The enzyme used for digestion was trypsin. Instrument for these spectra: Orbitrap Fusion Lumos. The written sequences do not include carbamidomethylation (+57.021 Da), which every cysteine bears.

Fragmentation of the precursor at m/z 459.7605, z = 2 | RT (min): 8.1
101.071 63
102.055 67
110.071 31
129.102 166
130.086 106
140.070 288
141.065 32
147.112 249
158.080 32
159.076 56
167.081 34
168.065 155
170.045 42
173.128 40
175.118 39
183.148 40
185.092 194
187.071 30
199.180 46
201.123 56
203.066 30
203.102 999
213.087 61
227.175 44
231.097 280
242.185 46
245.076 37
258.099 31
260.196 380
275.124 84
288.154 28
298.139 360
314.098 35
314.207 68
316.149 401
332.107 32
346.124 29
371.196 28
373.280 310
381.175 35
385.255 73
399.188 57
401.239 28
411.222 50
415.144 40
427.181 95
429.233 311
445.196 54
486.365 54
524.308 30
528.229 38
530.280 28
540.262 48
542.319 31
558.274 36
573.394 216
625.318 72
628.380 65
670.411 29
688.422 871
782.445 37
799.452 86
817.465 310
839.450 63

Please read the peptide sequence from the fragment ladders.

The precursor sits at m/z 459.7605 with charge 2+, so the neutral mass is 917.506 Da.

Take water plus a proton (19.018) as the start and read the y series from the C-terminus:
y1 147.112: +128.094 = K
y2 260.196: +113.084 = L/I
y3 373.280: +113.084 = L/I
y4 486.365: +113.085 = L/I
y5 573.394: +87.029 = S
y6 688.422: +115.028 = D
y7 817.465: +129.043 = E
Gap between the last y ion and the whole peptide (MH+): 101.05 = T

Starting from a proton (1.007), the b series reads from the N-terminus:
b2 231.097: +230.090 = a gap, perhaps E + T, or M + V
b3 346.124: +115.027 = D

For the matched peptide, TEDSILLK, the calculated mass is 917.507 Da. These steps cannot tell L from I.

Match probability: 99%
Fragment assignments: y1+ = 147.112 | y2+ = 260.196 | y3+ = 373.280 | y4+ = 486.365 | y5+ = 573.394 | y6+ = 688.422 | y7+ = 817.465 | b2+ = 231.097 | b3+ = 346.124 | y1-H2O+ = 129.102 | y1-NH3+ = 130.086 | y2-H2O+ = 242.185 | y6-H2O+ = 670.411 | y7-H2O+ = 799.452 | b2-H2O+ = 213.087 | b4-H2O+ = 415.144 | b5-H2O+ = 528.229 | a2+ = 203.102 | internal-SI-CO = 173.128 | internal-IL-CO = 199.180 | internal-SI = 201.123 | internal-DS = 203.066 | internal-IL = 227.175 | internal-ED = 245.076 | internal-DSI-H2O = 298.139 | internal-EDS-H2O = 314.098 | internal-SIL = 314.207 | internal-DSI = 316.149 | internal-EDS = 332.107 | internal-DSIL = 429.233 | imm(E) = 102.055